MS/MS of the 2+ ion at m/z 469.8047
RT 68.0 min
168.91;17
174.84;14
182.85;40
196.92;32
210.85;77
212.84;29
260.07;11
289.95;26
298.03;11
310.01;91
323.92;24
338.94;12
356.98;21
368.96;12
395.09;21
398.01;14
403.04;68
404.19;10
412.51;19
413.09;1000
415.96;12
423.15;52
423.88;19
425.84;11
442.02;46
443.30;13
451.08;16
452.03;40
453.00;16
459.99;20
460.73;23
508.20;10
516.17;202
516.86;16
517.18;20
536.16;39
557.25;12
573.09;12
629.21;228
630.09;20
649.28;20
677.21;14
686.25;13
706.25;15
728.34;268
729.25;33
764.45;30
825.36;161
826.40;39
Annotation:
413.09  y7++
728.34  y6
629.21  y5
516.17  y4
825.36  y7
310.01  b3
210.85  b2
403.04  y3
423.15  b4
182.85  a2
536.16  b5
826.40  y7 isotope
729.25  y6 isotope
764.45  b7
289.95  y2
460.73  precursor-H2O++
395.09  a4
630.09  y5 isotope
404.19  y3 isotope
Assignment: IPVILLDR (confidence 0.99)
Modified residues: none | Molecular formula: C44H79N11O11 | Precursor mass error: -1.3 ppm | Matched intensity: 82% | Residues the ladder does not order: none

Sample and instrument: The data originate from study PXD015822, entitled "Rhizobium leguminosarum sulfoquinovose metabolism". Source organism: Rhizobium cf. leguminosarum. Sample details: material: whole cell lysate; treatment: sulfoquinovose. Protease for the digest: trypsin. Setup: LTQ Orbitrap Elite, CID. Low-resolution MS/MS; allow 0.5 m/z on fragment masses.